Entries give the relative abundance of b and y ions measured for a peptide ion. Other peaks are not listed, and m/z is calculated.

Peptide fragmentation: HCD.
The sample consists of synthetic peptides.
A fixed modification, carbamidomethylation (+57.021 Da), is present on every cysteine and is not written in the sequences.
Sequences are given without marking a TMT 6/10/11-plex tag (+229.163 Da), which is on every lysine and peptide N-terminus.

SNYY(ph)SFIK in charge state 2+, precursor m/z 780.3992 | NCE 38
317.202 31 b(1)
376.276 100 y(1)
431.245 35 b(2)
489.360 29 y(2)
594.308 21 b(3)
636.428 16 y(3)
723.460 28 y(4)
837.338 13 b(4)
924.370 11 b(5)
966.490 8 y(5)
1071.439 16 b(6)
1129.553 6 y(6)
1184.523 11 b(7)
1243.596 4 y(7)

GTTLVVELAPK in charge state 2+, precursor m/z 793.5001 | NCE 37
287.192 6 b(1)
376.276 13 y(1)
388.239 9 b(2)
473.328 100 y(2)
489.287 21 b(3)
544.366 21 y(3)
602.371 40 b(4)
657.450 11 y(4)
701.440 44 b(5)
786.492 10 y(5)
800.508 22 b(6)
885.561 13 y(6)
929.551 39 b(7)
984.629 6 y(7)
1042.635 20 b(8)
1097.713 2 y(8)
1113.672 16 b(9)

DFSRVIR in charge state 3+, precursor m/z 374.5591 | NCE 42
175.119 92 y(1)
272.190 3 y(4)(2+)
288.203 34 y(2)
315.706 9 y(5)(2+)
345.197 100 b(1)
368.203 37 b(4)(2+)
387.271 35 y(3)
389.240 35 y(6)(2+)
492.266 17 b(2)
579.298 9 b(3)

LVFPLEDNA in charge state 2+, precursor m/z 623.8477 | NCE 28
204.098 10 y(2)
319.125 6 y(3)
343.254 4 b(1)
442.323 21 b(2)
448.167 2 y(4)
589.391 100 b(3)
658.304 5 y(6)
686.444 3 b(4)
799.528 38 b(5)
928.570 16 b(6)
1043.597 11 b(7)

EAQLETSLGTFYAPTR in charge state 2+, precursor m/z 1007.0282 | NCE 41
175.119 41 y(1)
276.167 4 y(2)
359.213 100 b(1)
373.219 27 y(3)
430.250 56 b(2)
444.257 18 y(4)
558.308 76 b(3)
607.320 9 y(5)
671.393 26 b(4)
754.388 6 y(6)
800.435 26 b(5)
855.436 3 y(7)
901.483 9 b(6)
912.457 6 y(8)
988.515 9 b(7)
1025.542 4 y(9)
1101.599 2 b(8)
1112.573 5 y(10)
1158.620 3 b(9)
1213.621 7 y(11)
1259.668 2 b(10)
1342.664 3 y(12)
1455.748 2 y(13)
1583.806 1 y(14)
1654.844 1 y(15)

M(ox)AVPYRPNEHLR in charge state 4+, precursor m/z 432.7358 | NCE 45
175.119 47 y(1)
213.135 2 y(3)(2+)
288.203 15 y(2)
377.206 100 b(1)
383.204 1 y(6)(2+)
425.262 15 y(3)
448.243 40 b(2)
461.254 2 y(7)(2+)
542.786 7 y(8)(2+)
554.305 4 y(4)
591.312 13 y(9)(2+)
668.347 5 y(5)
765.400 35 y(6)

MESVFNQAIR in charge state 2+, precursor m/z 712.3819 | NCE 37
175.119 80 y(1)
288.203 8 y(2)
359.240 10 y(3)
361.211 33 b(1)
487.299 9 y(4)
490.253 35 b(2)
577.285 45 b(3)
601.342 10 y(5)
676.354 100 b(4)
748.410 20 y(6)
823.422 54 b(5)
847.478 13 y(7)
934.510 49 y(8)
937.465 39 b(6)
1063.553 45 y(9)
1065.524 32 b(7)
1136.561 26 b(8)

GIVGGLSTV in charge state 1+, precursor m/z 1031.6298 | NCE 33
219.134 2 y(2)
287.192 29 b(1)
306.166 2 y(3)
400.276 100 b(2)
499.344 90 b(3)
533.293 1 y(6)
556.366 38 b(4)
613.387 65 b(5)
632.361 2 y(7)
726.471 63 b(6)
813.503 42 b(7)
914.551 19 b(8)

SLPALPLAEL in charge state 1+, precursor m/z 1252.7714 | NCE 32
317.202 22 b(1)
332.182 2 y(3)
430.286 64 b(2)
527.339 6 b(3)
542.318 25 y(5)
598.376 87 b(4)
655.403 4 y(6)
711.460 100 b(5)
808.513 4 b(6)
823.492 7 y(8)
921.597 13 b(7)
936.576 2 y(9)
992.634 10 b(8)
1121.677 8 b(9)